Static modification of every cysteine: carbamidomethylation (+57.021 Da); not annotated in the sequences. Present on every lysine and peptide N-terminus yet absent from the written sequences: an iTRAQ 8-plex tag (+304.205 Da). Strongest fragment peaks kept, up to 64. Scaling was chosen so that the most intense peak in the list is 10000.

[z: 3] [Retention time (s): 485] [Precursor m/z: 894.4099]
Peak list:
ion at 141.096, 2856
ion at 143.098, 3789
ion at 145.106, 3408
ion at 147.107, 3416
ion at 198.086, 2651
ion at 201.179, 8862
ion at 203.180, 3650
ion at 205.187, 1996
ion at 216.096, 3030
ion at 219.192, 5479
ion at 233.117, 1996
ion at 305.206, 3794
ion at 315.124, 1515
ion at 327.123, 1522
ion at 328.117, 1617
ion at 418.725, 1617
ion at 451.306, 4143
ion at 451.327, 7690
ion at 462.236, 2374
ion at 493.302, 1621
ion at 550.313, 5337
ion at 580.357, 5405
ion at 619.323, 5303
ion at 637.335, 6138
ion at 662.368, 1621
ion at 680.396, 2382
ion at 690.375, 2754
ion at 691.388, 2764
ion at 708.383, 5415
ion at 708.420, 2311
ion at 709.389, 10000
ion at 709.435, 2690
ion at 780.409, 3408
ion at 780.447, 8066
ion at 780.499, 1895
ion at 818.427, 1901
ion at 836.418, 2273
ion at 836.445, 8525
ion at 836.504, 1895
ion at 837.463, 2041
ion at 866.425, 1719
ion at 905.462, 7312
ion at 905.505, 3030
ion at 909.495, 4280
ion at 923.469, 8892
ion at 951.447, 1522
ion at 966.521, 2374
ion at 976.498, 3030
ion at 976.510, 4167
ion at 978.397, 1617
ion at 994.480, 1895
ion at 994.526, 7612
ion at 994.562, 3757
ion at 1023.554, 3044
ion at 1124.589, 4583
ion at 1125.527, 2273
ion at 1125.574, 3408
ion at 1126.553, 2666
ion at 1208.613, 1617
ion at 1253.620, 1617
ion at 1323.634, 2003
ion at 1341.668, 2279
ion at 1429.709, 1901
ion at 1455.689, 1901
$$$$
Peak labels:
b2: 493.302
b3: 550.313
y2: 580.357
b4-H2O: 619.323
b4: 637.335
b5-H2O: 690.375
y3-H2O: 691.388
b5: 708.383
y3: 709.389
y4: 780.447
b6-H2O: 818.427
b6: 836.445
b7-H2O: 905.462
y5: 909.495
b7: 923.469
a8: 966.521
b8-H2O: 976.498
b8: 994.526
y7: 1124.589
b9: 1125.574
y8: 1253.620
b11-H2O: 1323.634
y10: 1455.689
Candidates, best first:
- STGSAQSAMTDSETNEAEEK (almost certain, 99%)
Molecular formula: C93[13C]14H177N29[15N]2O46S | Calculated mass: 2680.2595 Da | Matched intensity: 48% | Bond coverage: 15 of 19

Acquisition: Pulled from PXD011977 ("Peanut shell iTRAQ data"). Sample source (organism): Arachis hypogaea. Sample conditions: run type: fraction series; material: shell; extract: high-pH reversed-phase peptide fraction; itraq channels: mixed treatment conditions. Proteins were digested with trypsin. Which instrument? TripleTOF 5600.